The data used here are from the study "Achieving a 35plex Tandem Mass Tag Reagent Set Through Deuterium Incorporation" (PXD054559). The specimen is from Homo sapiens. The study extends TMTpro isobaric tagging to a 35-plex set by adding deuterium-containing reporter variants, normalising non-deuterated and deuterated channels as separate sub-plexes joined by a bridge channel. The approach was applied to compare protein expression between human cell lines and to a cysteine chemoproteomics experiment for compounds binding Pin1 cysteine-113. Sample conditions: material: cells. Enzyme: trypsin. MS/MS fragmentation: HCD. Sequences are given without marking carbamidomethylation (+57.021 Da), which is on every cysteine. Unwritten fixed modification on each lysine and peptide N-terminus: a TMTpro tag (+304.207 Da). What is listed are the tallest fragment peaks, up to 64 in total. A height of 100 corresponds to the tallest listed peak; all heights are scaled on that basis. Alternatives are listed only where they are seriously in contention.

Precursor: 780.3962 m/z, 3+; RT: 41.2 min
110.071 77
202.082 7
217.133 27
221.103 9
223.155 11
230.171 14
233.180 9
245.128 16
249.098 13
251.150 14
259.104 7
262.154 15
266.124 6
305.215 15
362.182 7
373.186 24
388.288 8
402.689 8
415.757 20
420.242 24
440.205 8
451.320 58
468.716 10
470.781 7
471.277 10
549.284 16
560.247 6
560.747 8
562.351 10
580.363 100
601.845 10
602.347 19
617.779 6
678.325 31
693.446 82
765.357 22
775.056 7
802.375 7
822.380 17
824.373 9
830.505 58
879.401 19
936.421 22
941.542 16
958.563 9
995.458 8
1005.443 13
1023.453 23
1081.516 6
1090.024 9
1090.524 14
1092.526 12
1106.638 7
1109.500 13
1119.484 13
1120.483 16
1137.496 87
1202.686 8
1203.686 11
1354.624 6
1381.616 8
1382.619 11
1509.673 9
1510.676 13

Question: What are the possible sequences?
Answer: DEESGGGSNPFQHLEK
Chance of being right: 0.99

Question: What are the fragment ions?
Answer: 451.320 -> y1, 580.363 -> y2, 693.446 -> y3, 830.505 -> y4, 415.757 -> y4++, 958.563 -> y5, 1202.686 -> y7, 601.845 -> y7++, 420.242 -> b1, 549.284 -> b2, 678.325 -> b3, 765.357 -> b4, 822.380 -> b5, 879.401 -> b6, 936.421 -> b7, 1023.453 -> b8, 1137.496 -> b9, 1381.616 -> b11, 1509.673 -> b12, 562.351 -> y2-H2O, 941.542 -> y5-NH3, 470.781 -> y5-H2O++, 471.277 -> y5-NH3++, 1005.443 -> b8-H2O, 1119.484 -> b9-H2O, 995.458 -> a8, 1109.500 -> a9, 202.082 -> int SN, 217.133 -> int PF-CO, 223.155 -> int HL-CO, 245.128 -> int PF, 251.150 -> int HL, 259.104 -> int GSN, 266.124 -> int QH, 373.186 -> int PFQ, 110.071 -> H immonium, 305.215 -> whole tag, 1120.483 -> b9-H2O isotope, 1203.686 -> y7 isotope, 1382.619 -> b11 isotope, 1510.676 -> b12 isotope

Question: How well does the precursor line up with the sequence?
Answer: The expected m/z is 780.3968, making the error -0.8 ppm.

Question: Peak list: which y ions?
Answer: y1, y2, y3, y4, y5 and y7.